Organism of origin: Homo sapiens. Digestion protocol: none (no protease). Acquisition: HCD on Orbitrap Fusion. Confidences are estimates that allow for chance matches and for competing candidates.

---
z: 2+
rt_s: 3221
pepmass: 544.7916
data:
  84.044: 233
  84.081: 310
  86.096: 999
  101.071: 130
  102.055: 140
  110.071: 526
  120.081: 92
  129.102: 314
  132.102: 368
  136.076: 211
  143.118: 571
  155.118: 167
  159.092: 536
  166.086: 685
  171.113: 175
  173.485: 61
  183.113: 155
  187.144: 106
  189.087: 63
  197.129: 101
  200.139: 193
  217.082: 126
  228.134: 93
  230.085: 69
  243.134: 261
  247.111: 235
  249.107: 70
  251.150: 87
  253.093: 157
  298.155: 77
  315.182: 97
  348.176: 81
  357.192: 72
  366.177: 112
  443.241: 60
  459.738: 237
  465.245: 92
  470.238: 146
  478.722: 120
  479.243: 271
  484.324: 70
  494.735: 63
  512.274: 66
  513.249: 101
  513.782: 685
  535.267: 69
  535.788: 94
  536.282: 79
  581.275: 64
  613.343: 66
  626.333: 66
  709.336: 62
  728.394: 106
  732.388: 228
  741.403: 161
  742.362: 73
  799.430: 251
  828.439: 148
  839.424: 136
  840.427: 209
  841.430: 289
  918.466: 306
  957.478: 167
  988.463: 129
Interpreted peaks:
- y1, 132.10
- y3, 348.18
- y6, 732.39
- y7, 918.47
- y7^2, 459.74
- b2, 171.11
- b3, 357.19
- b5, 613.34
- b6, 741.40
- b7, 828.44
- b8, 957.48
- b8^2, 479.24
- y2-H2O, 243.13
- b8-H2O^2, 470.24
- a2, 143.12
- p-H2O^2, 535.79
- p-NH3^2, 536.28
- SE-CO internal, 189.09
- SE internal, 217.08
- WK internal, 315.18
- WKQ internal, 443.24
- immonium E-H2O, 84.04
- immonium K-NH3, 84.08
- immonium L/I, 86.10
- immonium Q, 101.07
- immonium E, 102.06
- immonium W, 159.09
Leading candidate: GLWKQQSEL
ID confidence: 0.99
Mods: none; Mass error: +2.2 ppm; Intensity explained: 50%; Cleavages seen: 6 of 8; Protein match: Dystonin (DST, Q03001); Position in protein: 5645-5653; Neutral mass: 1087.569 Da